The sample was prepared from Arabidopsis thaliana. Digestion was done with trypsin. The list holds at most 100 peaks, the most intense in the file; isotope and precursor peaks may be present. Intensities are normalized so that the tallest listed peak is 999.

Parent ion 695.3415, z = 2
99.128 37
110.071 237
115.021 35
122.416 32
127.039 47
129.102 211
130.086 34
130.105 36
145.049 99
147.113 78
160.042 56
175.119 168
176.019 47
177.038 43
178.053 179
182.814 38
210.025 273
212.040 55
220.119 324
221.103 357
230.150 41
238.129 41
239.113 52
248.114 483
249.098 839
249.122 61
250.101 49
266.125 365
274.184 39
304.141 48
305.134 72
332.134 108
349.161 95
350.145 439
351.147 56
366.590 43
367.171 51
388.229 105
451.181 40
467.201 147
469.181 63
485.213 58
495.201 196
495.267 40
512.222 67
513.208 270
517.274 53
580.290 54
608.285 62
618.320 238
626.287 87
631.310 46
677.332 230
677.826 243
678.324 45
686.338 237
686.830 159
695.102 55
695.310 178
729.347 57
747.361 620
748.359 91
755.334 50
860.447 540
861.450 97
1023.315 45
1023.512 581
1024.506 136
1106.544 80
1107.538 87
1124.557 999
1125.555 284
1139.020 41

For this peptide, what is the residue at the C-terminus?
It is arginine (R).

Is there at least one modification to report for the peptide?
No.

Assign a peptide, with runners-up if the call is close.
QHTYIETENVR
ID confidence: 0.99

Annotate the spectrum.
110.071 (immonium H); 175.119 (y1); 221.103 (internal HT-H2O); 238.129 (a2); 239.113 (internal HT); 248.114 (b2-H2O); 249.098 (b2-NH3); 250.101 (b2-NH3 iso1); 266.125 (b2); 274.184 (y2); 349.161 (b3-H2O); 350.145 (b3-NH3); 351.147 (b3-NH3 iso1); 367.171 (b3); 388.229 (y3); 512.222 (b4-H2O); 513.208 (b4-NH3); 517.274 (y4); 608.285 (b10 2+); 618.320 (y5); 626.287 (b5-NH3); 631.310 (y10 2+); 686.338 (p-H2O 2+); 686.830 (p-NH3 2+); 729.347 (y6-H2O); 747.361 (y6); 748.359 (y6 iso1); 755.334 (b6-NH3); 860.447 (y7); 861.450 (y7 iso1); 1023.512 (y8); 1106.544 (y9-H2O); 1107.538 (y9-NH3); 1124.557 (y9); 1125.555 (y9 iso1)

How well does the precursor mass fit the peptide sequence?
From the calculated m/z, 695.3415, an error of 0.0 ppm follows.

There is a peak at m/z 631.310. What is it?
The peak at m/z 631.310 is assigned to y10 2+, which represents the last 10 residues (HTYIETENVR), charge 2+.